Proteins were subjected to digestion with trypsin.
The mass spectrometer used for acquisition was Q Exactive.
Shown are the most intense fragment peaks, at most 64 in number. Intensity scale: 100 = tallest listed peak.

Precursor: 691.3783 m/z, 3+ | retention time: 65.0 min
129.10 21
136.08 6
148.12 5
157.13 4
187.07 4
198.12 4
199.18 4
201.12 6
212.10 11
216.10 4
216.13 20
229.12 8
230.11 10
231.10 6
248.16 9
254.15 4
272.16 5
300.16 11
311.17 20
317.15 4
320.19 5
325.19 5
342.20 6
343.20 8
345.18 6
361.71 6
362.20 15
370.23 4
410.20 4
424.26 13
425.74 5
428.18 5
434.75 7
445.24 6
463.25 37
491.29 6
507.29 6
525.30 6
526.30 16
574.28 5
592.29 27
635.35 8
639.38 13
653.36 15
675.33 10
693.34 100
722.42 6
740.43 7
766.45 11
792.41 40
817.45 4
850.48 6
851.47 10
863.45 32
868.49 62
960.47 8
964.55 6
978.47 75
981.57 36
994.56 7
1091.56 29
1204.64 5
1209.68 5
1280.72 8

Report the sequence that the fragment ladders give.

Precursor at m/z 691.3783 and 3+, hence neutral mass 2071.113 Da.

The y series goes from the C-terminus, and its starting value is water plus a proton (19.018):
y2 248.16: +229.14 = a mass that would fit K + T
y3 362.20: +114.04 = N
y4 463.25: +101.05 = T
y5 592.29: +129.04 = E
y6 693.34: +101.05 = T
y7 792.41: +99.07 = V
y8 863.45: +71.04 = A
y9 978.47: +115.02 = D
y10 1091.56: +113.09 = L/I
y11 1204.64: +113.08 = L/I
What is left from the last y ion to MH+: 867.48 = a gap, left open

With a proton (1.007) as the starting point, the b ladder from the N-terminus reads:
b2 216.13: +215.12 = a mass that would fit K + S
b 526.30: +310.17 = a gap, left open
b 639.38: +113.08 = L/I
b 740.43: +101.05 = T
b 868.49: +128.06 = Q
b 981.57: +113.08 = L/I
b 1209.68: +228.11 = a mass that would fit D + L/I, or E + V, or M + P
b 1280.72: +71.04 = A

Combined: [gap 215.12][gap 310.17]LTQLLDAVTETN[gap 229.14]. These steps give only the mass of each gap. Leu and Ile weigh the same, so both are written L.

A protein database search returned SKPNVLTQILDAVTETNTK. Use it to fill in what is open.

SK weighs 215.127, for the gap of 215.12.
PNV weighs 310.164, for the gap of 310.17.
TK weighs 229.143, for the gap of 229.14.
Total: 2071.116 Da calculated, 2071.113 Da from the precursor.

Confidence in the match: 99%
Fragment matches: y1-18 = 129.10, internal-DA = 187.07, b2-18 = 198.12, internal-VT = 201.12, internal-PN = 212.10, internal-TN = 216.10, b2 = 216.13, internal-LD = 229.12, internal-TQ = 230.11, internal-TE = 231.10, y2 = 248.16, internal-AVT-18 = 254.15, internal-AVT = 272.16, internal-LDA = 300.16, internal-PNV = 311.17, internal-TNT = 317.15, b6^2+ = 320.19, internal-LTQ-18 = 325.19, internal-ILD = 342.20, internal-LTQ = 343.20, y3-17 = 345.18, b7-18^2+ = 361.71, y3 = 362.20, b4-17 = 410.20, internal-PNVL = 424.26, b8-18^2+ = 425.74, b8^2+ = 434.75, y4-18 = 445.24, y4 = 463.25, b9^2+ = 491.29, internal-PNVLT = 525.30, b5 = 526.30, y5-18 = 574.28, y5 = 592.29, b6 = 639.38, internal-PNVLTQ = 653.36, y6-18 = 675.33, y6 = 693.34, b7-18 = 722.42, b7 = 740.43, y7 = 792.41, b8-18 = 850.48, b8-17 = 851.47, y8 = 863.45, b8 = 868.49, y9-18 = 960.47, b9-17 = 964.55, y9 = 978.47, b9 = 981.57, y10 = 1091.56, y11 = 1204.64, b11 = 1209.68, b12 = 1280.72